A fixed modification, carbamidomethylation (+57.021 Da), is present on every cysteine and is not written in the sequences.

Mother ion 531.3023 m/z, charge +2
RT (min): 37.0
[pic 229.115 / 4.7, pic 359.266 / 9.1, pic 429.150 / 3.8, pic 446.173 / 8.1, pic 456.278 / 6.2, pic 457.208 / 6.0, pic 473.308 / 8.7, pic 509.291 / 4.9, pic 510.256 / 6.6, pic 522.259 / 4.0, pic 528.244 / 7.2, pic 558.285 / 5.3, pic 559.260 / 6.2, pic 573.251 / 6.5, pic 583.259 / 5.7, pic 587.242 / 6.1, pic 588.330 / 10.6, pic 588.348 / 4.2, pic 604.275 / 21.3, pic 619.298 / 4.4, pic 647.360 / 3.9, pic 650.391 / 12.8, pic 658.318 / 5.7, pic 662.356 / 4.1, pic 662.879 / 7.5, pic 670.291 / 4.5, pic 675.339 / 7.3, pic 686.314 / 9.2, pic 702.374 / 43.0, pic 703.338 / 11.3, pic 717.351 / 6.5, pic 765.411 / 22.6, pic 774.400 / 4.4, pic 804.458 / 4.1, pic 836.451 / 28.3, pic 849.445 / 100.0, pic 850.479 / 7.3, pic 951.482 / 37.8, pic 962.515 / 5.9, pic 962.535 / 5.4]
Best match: VIFNDNLVK
Conf.: 99%
Next best: nothing close
Modified residues: none
Molecular formula: C49H80N12O14
Error: -1.6 ppm
Bonds covered: 6 of 8
Source protein: Single-stranded DNA-binding protein (ssb, Q9A894)
Taxon: Caulobacter vibrioides
Precursor neutral mass: 1060.590 Da
Annotation: 359.266 y3; 456.278 y4-NH3; 473.308 y4; 588.330 y5; 686.314 b6-NH3; 702.374 y6; 703.338 b6; 849.445 y7; 962.535 y8

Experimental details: This one is from Caulobacter vibrioides NA1000. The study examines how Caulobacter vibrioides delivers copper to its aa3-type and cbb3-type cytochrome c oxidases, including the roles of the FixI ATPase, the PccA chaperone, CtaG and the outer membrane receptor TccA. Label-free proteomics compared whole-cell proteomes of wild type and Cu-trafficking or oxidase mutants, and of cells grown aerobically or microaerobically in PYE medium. Sample details: strain: NA1000; material: whole cells. The protein sample was treated with trypsin for digestion. The mass spectrometer was timsTOF Pro.